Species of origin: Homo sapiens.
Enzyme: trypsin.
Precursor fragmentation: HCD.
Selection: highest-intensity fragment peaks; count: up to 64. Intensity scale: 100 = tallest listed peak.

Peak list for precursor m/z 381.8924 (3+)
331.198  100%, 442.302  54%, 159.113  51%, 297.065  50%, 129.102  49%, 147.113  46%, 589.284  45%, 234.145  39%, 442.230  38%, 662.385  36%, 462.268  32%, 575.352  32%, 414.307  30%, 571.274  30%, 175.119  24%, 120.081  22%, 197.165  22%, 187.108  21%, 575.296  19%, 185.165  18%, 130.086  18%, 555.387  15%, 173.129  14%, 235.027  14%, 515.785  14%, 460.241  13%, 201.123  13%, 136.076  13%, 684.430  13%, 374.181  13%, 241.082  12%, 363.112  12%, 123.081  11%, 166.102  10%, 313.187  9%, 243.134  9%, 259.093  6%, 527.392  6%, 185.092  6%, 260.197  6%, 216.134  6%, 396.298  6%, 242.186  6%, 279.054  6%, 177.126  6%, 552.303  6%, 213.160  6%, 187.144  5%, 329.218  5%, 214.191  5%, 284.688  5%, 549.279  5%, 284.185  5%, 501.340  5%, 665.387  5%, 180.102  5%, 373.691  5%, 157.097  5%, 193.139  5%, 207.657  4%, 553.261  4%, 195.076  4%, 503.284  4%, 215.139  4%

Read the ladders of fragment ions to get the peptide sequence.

From precursor m/z 381.8924 and charge 3+, the neutral mass comes to 1142.655 Da.

y fragments, read from the C-terminus, starting with one water and one proton (19.018):
y1 147.113: +128.095 = K
y2 234.145: +87.032 = S
y3 331.198: +97.053 = P
y4 460.241: +129.043 = E
y5 589.284: +129.043 = E
How far from the last y ion to MH+? 554.38 = a gap (residues unknown)

The b series goes from the N-terminus, and its starting value is a proton (1.007):
b2 242.186: +241.179 = perhaps K + L/I (order unknown)
b3 329.218: +87.032 = S
b4 442.302: +113.084 = L/I
b5 555.387: +113.085 = L/I
b6 684.430: +129.043 = E

Reading, N- to C-terminus: <241.179>SLLEEPSK (unresolved stretches are given as masses). Any L could be I.

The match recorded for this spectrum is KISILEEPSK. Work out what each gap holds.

KI accounts for the 241.179 gap (calc. 241.179).
Whole peptide: calculated 1142.655 Da, measured 1142.655.

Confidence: 0.99
Fragment assignments:
mz,ion
331.198,y3
442.302,b4
129.102,y1-H2O
147.113,y1
589.284,y5
234.145,y2
442.230,y4-H2O
414.307,a4
571.274,y5-H2O
130.086,y1-NH3
555.387,b5
173.129,int. IS-CO
460.241,y4
201.123,int. IS
684.430,b6
241.082,int. EE-H2O
166.102,y3^2+
313.187,y3-H2O
243.134,int. LE
259.093,int. EE
527.392,a5
185.092,int. PS
216.134,y2-H2O
242.186,b2
329.218,b3
214.191,a2
157.097,y3-H2O^2+
215.139,int. LE-CO